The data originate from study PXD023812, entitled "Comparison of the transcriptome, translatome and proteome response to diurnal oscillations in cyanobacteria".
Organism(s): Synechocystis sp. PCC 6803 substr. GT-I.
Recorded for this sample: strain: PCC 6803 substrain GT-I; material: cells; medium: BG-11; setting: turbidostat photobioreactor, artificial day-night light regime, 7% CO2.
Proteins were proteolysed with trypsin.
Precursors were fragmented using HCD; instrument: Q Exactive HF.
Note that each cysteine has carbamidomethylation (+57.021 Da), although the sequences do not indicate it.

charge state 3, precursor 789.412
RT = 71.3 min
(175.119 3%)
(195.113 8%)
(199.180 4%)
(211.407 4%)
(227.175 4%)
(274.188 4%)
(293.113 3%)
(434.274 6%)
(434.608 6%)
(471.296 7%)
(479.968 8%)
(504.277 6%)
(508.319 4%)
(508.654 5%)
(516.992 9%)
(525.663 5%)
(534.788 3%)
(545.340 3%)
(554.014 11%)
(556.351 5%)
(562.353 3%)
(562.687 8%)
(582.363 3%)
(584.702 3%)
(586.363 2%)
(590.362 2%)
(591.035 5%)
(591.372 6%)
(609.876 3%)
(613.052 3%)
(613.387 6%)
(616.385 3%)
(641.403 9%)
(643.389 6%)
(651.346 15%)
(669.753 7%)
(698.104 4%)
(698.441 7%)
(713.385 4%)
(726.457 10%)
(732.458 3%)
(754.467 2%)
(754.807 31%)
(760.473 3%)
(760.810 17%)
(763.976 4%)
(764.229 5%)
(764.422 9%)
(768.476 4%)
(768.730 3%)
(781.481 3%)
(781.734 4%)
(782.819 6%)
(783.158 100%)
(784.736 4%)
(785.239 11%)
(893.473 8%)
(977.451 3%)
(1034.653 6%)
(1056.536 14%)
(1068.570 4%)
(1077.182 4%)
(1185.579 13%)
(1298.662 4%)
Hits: {"ILTAQADLNQLEYEIFTEVR": "secure, 99%"}
Molecular formula: C106H168N26O35
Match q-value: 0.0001
Residues whose order the peaks leave open: T3-D7, L8-Q10, E14-I15, T17-E18
Peak annotations:
m/z 651.346: y5+
m/z 1056.536: y8+
m/z 1185.579: y9+
m/z 893.473: y7+
m/z 504.277: y4+
m/z 1298.662: y10+
m/z 227.175: b2+
m/z 1068.570: b10+
m/z 274.188: y2+
m/z 199.180: a2+
m/z 713.385: b7+
m/z 175.119: y1+